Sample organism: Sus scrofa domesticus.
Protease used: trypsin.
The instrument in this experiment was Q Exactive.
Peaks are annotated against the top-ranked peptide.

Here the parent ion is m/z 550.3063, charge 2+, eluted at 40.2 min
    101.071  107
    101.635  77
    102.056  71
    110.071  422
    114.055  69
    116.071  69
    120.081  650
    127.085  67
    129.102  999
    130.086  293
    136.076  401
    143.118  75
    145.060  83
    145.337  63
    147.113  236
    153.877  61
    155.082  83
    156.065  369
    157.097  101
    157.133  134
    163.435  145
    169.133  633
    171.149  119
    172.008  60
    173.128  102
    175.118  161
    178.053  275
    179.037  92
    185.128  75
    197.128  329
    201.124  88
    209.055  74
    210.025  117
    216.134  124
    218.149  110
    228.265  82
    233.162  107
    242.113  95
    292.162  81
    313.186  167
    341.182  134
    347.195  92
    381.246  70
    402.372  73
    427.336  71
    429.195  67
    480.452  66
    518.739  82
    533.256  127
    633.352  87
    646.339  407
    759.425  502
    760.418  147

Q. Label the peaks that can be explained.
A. 129.10 (y(1)-H2O), 759.43 (y(7)), 646.34 (y(6)), 130.09 (y(1)-NH3), 147.11 (y(1)), 313.19 (a(4)), 341.18 (b(4)), 533.26 (y(5)), 218.15 (y(2)), 242.11 (b(3)), 347.20 (y(3)), 201.12 (y(2)-NH3), 145.06 (b(2)), 102.06 (Imm-E), 429.20 (internal-LADE)

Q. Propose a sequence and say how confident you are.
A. SGPVILADEAK, almost certain

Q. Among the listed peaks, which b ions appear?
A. b2, b3 and b4.

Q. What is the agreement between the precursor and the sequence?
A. The calculated m/z is 550.3033, so the error is +5.4 ppm.

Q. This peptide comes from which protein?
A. ADP ribosylation factor interacting protein 1 (ARFIP1, A0A4X1SPT8), residues 211 to 221 (other genes whose proteins hold it: 1).